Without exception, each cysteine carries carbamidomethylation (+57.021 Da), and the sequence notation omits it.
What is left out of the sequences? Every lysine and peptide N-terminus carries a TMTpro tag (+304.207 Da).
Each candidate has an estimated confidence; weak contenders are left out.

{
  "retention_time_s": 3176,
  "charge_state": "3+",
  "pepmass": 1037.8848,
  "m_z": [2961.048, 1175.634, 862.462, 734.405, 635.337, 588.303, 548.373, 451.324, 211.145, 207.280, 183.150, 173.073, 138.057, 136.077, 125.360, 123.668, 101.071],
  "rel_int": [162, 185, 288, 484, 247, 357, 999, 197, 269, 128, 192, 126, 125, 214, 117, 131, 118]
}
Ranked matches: {"DNTVQGQQVYYPIIFSQYDPK": "90%"}
Molecular formula: C131[13C]14H217N29[15N]4O42
Precursor error: +3.7 ppm
Bond coverage: 5 of 20
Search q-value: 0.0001
Taxon: Mus musculus
Precursor neutral mass: 3110.633 Da
Ion assignments: 101.071 [imm. Q], 136.077 [imm. Y], 183.150 [int(PI-CO)], 211.145 [int(PI)], 451.324 [y1], 548.373 [y2], 635.337 [b3], 734.405 [b4], 862.462 [b5]

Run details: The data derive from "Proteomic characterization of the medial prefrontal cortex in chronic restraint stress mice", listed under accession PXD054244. The sample derives from Mus musculus. Chronic restraint stress was used to model depression in mice, and proteins of the medial prefrontal cortex were compared between stressed and control mice by TMT-labelled quantitative proteomics. Differential proteins were analysed for functional enrichment, pointing to synaptic function, autophagy and Wnt2b/beta-catenin signalling. Digestion protease: trypsin. Data acquired on Orbitrap Fusion Lumos.